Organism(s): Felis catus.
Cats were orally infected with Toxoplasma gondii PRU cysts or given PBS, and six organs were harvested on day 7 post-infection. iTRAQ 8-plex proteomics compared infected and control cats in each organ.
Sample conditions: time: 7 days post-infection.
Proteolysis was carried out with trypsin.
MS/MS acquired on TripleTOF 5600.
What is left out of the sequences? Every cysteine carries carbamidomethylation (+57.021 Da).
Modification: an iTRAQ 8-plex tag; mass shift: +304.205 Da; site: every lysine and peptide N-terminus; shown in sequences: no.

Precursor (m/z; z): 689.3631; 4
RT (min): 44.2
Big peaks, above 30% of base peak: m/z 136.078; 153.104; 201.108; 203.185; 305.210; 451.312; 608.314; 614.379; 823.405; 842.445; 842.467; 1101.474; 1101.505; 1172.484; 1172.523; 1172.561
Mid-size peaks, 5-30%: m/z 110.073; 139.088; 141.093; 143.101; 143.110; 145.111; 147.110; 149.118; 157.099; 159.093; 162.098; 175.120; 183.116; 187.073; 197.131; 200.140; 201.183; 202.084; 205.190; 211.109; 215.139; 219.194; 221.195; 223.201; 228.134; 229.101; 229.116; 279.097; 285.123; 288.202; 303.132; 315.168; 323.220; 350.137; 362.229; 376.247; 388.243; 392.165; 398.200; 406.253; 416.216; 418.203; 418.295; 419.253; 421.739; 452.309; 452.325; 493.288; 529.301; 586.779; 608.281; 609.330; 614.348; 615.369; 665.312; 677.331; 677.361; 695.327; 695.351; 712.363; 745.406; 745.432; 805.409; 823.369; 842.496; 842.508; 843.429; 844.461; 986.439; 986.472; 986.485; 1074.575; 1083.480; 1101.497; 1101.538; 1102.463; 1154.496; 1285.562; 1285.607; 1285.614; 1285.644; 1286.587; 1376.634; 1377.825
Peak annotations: y1 (451.31) | y2 (614.38) | y3 (745.43) | y4 (842.47) | y4++ (421.74) | b1 (406.25) | b2 (493.29) | b3 (608.31) | b4 (695.35) | b5 (823.41) | b6 (986.47) | b7 (1101.50) | b8 (1172.52) | b9 (1285.61) | b4-H2O (677.33) | b5-H2O (805.41) | b7-H2O (1083.48) | Imm-Y (136.08) | tag ion (305.21)
Leading candidate: TSDSQYDALITSNLVPMYK (confidence 0.99)
Modifications: only the fixed ones; Monoisotopic mass: 2753.4407 Da; Bonds covered: 13 of 18; Protein's organism: Felis catus